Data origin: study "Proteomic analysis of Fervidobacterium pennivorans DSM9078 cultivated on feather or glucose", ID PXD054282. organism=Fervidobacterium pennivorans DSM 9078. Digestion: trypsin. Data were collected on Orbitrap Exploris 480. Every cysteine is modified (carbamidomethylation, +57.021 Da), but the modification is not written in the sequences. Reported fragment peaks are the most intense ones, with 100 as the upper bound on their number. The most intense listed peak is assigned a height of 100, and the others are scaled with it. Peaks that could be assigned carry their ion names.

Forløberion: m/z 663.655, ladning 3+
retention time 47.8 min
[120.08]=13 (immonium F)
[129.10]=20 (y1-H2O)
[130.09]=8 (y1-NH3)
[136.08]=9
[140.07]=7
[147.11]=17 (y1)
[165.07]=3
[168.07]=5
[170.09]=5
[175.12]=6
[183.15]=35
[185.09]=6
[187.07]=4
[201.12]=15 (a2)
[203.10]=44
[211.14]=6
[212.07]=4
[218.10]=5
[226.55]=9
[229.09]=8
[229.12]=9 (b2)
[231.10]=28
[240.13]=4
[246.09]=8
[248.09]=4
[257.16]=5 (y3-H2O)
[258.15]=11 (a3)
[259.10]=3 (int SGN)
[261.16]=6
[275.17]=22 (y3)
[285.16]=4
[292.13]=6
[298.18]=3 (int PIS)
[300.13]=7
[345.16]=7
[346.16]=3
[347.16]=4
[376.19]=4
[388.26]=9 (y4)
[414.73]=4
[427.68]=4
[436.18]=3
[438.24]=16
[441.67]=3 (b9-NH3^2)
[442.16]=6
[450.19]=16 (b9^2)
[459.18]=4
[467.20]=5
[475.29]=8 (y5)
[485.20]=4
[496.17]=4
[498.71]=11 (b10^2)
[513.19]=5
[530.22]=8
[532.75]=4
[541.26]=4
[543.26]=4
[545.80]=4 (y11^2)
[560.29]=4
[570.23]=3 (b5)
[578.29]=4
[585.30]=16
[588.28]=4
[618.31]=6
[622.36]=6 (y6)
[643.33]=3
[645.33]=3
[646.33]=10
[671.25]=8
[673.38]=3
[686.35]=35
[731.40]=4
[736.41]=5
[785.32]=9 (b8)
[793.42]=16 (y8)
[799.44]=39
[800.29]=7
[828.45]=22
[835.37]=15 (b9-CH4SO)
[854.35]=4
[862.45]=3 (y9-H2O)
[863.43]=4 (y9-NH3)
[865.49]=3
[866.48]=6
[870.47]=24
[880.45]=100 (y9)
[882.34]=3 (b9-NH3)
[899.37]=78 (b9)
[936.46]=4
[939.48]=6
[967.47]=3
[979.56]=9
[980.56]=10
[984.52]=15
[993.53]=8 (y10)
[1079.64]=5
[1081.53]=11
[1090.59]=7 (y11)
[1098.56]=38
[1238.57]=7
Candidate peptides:
#1 VEGM[Oxidation]HSGANPISGNFSLGAK, very likely, 95%
Chemical formula: C84H133N25O29S; Matched intensity: 40%; Bond coverage: 12 of 19; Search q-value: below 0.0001; Protein: Zn-dependent protease-like protein (Ferpe_1908, H9UEL4); Protein positions: 358-377; Taxon: Fervidobacterium pennivorans; Precursor neutral mass: 1987.943 Da; Residues whose order the peaks leave open: V1-E2, G3-H5, S6-A8, G13-N14, G18-A19